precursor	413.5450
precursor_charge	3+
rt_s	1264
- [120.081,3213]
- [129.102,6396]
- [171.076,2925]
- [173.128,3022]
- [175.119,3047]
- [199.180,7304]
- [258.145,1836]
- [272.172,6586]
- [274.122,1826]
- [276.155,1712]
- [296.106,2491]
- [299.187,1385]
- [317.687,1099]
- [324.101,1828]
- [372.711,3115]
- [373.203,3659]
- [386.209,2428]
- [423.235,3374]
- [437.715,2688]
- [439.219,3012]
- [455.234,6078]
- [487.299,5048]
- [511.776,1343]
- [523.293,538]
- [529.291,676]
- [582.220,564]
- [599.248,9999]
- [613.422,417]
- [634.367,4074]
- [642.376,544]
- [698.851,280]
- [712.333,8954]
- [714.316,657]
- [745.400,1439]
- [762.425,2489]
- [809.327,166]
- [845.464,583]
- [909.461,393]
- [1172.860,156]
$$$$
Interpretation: ESLM(ox)QFSKPR
Conf.: 0.99
Molecular formula: C53H87N15O17S; Calculated mass: 1237.6125 Da; Bond coverage: 7 of 9; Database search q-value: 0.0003; Protein match: Regulator of nonsense transcripts 1 (UPF1, Q92900); Protein positions: 919-928; Taxon: Homo sapiens
What each peak is: 272.172 (y2); 455.234 (y7 2+); 487.299 (y4); 634.367 (y5); 373.203 (y6-NH3 2+); 423.235 (y7-CH4SO 2+); 120.081 (F immonium); 372.711 (y6-H2O 2+); 175.119 (y1); 762.425 (y6); 745.400 (y6-NH3); 511.776 (y8 2+); 317.687 (y5 2+); 845.464 (y7-CH4SO); 909.461 (y7)

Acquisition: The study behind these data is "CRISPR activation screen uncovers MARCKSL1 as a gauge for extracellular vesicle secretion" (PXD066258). The origin of the sample is Homo sapiens. TurboID streptavidin pull-down gel bands; reduction, alkylation, in-gel trypsin digestion. Peptides were produced with trypsin as the protease. Fragmentation method: HCD.